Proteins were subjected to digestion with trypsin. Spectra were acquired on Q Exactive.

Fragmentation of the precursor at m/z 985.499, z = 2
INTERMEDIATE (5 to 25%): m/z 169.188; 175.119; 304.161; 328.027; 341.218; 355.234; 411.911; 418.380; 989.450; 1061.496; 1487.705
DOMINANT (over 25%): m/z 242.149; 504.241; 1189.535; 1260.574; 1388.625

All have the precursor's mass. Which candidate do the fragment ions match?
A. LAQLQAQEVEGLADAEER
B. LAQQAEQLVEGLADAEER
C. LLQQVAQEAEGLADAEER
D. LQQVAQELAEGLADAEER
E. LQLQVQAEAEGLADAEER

(E)

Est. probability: 0.99
Ions assigned:
175.12: y1
242.15: b2
304.16: y2
341.22: int. LQV
355.23: b3
504.24: y4
989.45: y9
1189.54: y11
1260.57: y12
1388.63: y13
1487.71: y14